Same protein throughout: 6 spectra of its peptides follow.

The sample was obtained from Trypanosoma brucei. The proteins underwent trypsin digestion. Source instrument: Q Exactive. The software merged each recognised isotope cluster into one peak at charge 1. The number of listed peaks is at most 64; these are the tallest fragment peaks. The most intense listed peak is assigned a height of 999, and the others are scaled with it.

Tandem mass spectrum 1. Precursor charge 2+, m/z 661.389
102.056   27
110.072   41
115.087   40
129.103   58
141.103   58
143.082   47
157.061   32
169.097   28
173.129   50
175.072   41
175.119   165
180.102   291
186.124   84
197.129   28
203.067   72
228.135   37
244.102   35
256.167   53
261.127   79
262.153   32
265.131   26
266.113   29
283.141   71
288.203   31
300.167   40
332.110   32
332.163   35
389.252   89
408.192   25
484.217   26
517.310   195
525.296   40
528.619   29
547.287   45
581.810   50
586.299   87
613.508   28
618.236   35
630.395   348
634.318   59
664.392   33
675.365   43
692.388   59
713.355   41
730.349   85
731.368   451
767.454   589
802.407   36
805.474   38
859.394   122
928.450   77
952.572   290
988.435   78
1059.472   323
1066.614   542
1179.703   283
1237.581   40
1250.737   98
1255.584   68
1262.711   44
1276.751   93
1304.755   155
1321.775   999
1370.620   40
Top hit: AAINK(cam)HIQTLR
ID confidence: 0.90
Marked peaks: y1 175.12, y2 288.20, y3 389.25, y4 517.31, y5 630.40, y6 767.45, y7 952.57, y8 1066.61, y9 1179.70, y10 1250.74, b2 143.08, b3 256.17, b6 692.39, b7 805.47, y8-NH3 2+ 525.30, b6-NH3 675.37, a2 115.09, a6 664.39, parent 1321.78, internal IN 228.14, internal NK(cam) 300.17, immonium H 110.07

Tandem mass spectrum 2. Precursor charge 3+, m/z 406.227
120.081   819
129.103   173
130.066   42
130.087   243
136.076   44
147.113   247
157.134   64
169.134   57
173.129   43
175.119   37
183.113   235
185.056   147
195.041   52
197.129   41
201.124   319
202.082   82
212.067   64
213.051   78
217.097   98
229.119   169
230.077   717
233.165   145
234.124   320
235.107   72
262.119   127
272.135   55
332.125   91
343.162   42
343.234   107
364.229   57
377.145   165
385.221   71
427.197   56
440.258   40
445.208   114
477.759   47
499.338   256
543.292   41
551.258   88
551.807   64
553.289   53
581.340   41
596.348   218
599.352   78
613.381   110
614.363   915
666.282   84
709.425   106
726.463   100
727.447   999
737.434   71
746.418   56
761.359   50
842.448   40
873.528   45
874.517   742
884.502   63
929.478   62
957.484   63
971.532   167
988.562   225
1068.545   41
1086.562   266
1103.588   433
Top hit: LDNFIN(deam)RPVK
ID confidence: 0.98
Marked peaks: y1 147.11, y3 343.23, y4 499.34, y5 614.36, y6 727.45, y6 2+ 364.23, y7 874.52, y8 988.56, y9 1103.59, b2 229.12, b3 343.16, y1-H2O 129.10, y1-NH3 130.09, y8-NH3 971.53, y9-NH3 1086.56, y9-H2O 2+ 543.29, a2 201.12, internal PV-CO 169.13, internal PV 197.13, internal DN-CO 202.08, internal DN 230.08, internal NF-CO 234.12, internal NF 262.12, internal N(deam)R 272.14, internal DNF 377.15, internal IN(deam)R 385.22, immonium F 120.08

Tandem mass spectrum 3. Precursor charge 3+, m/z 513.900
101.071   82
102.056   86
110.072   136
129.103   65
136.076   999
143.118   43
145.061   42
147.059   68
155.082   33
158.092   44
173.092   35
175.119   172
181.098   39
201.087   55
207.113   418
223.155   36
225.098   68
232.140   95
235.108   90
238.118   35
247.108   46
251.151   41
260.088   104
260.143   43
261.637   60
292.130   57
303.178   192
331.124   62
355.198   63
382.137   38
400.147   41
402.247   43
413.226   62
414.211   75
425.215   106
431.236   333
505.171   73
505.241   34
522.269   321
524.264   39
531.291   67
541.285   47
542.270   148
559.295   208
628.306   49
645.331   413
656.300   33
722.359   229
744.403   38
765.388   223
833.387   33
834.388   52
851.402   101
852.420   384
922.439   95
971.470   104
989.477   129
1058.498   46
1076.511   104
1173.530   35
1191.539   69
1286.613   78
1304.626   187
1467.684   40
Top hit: SGDAC(pam)IAEYQQAGR
ID confidence: 0.90
Marked peaks: y1 175.12, y2 232.14, y3 303.18, y4 431.24, y5 559.30, y6 722.36, y7 851.40, y8 922.44, b2 145.06, b3 260.09, b4 331.12, b5 505.17, y1-NH3 158.09, y4-H2O 413.23, y4-NH3 414.21, y5-NH3 542.27, y7-H2O 833.39, internal AE-CO 173.09, internal AE 201.09, internal YQ 292.13, immonium Q 101.07, immonium E 102.06, immonium Y 136.08

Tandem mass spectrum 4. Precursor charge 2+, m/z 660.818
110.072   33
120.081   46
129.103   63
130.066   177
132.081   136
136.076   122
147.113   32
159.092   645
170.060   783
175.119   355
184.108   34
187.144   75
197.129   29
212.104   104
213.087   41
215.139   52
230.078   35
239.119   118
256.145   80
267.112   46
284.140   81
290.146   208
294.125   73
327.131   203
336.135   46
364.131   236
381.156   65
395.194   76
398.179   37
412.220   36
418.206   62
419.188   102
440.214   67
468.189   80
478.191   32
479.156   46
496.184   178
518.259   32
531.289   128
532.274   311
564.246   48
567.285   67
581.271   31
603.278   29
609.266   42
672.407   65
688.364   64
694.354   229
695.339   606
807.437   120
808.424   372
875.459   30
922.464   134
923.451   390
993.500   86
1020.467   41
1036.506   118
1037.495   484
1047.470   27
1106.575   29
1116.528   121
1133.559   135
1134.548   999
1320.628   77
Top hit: WPNDLYLQ(deam)DR
ID confidence: 0.95
Marked peaks: y1 175.12, y2 290.15, y3 419.19, y4 532.27, y5 695.34, y6 808.42, y7 923.45, y8 1037.50, y9 1134.55, b2 284.14, b3 398.18, y8-NH3 1020.47, y9-H2O 1116.53, b3-NH3 381.16, b4-NH3 496.18, b5-NH3 609.27, a2 256.15, parent 1320.63, internal PN-CO 184.11, internal PN 212.10, internal ND 230.08, internal PND 327.13, internal PNDL 440.21, internal PNDLY 603.28, immonium Y 136.08, immonium W 159.09

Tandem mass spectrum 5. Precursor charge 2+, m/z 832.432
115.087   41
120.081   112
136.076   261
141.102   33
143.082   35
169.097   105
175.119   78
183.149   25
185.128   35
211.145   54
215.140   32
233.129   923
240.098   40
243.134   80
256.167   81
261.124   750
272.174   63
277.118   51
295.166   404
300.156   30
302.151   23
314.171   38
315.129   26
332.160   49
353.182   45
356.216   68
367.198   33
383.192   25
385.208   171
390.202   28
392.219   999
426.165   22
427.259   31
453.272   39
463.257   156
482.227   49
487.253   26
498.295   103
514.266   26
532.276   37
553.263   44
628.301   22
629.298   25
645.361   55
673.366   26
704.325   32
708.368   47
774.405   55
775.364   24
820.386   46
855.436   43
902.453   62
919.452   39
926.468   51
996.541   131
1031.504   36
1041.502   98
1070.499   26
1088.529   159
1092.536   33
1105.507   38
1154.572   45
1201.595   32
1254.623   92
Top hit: AALELFEQEGLAPYL
ID confidence: 0.99
Marked peaks: y2 295.17, y3 392.22, y4 463.26, b2 143.08, b3 256.17, b4 385.21, b5 498.30, b6 645.36, b7 774.41, b8 902.45, b9 1031.50, b10 1088.53, b4-H2O 367.20, a2 115.09, internal AP-CO 141.10, internal AP 169.10, internal AL 185.13, internal LE-CO 215.14, internal PY-CO 233.13, internal LE 243.13, internal PY 261.12, internal FE 277.12, internal EGL 300.16, internal ALE 314.17, internal QEG 315.13, internal APY 332.16, internal LEL 356.22, internal ELF 390.20, internal ALEL 427.26, immonium F 120.08, immonium Y 136.08

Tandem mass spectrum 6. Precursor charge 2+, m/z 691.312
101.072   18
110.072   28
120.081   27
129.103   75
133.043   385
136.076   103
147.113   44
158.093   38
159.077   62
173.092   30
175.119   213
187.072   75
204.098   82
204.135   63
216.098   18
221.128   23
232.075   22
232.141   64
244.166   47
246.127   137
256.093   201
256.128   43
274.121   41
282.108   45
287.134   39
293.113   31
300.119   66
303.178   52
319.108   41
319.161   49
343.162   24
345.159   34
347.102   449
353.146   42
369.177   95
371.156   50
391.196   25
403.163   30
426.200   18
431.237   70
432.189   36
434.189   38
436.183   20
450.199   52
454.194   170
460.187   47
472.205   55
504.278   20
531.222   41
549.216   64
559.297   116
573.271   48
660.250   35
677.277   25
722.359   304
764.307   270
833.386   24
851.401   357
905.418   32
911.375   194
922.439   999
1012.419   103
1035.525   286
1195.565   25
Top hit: DAC(cam)IAEYQQAGR
ID confidence: 0.99
Marked peaks: y1 175.12, y2 232.14, y3 303.18, y4 431.24, y5 559.30, y6 722.36, y7 851.40, y8 922.44, y9 1035.53, b2 187.07, b3 347.10, b4 460.19, b5 531.22, y1-NH3 158.09, y7-H2O 833.39, y8-NH3 905.42, a2 159.08, a3 319.11, a4 432.19, internal AC(cam) 232.08, internal C(cam)I-CO 246.13, internal C(cam)I 274.12, internal EY 293.11, internal AC(cam)I 345.16, immonium Q 101.07, immonium C(cam) 133.04, immonium Y 136.08

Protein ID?
Bifunctional ligase/repressor BirA (birA, P06709, Escherichia coli).

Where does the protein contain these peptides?
AAINKHIQTLR (34-44), SGDACIAEYQQAGR (103-116), DACIAEYQQAGR (105-116), WPNDLYLQDR (173-182), AALELFEQEGLAPYL (248-262), LDNFINRPVK (268-277).

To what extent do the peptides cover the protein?
The sequence coverage is 60 of 321 residues, equal to 19%.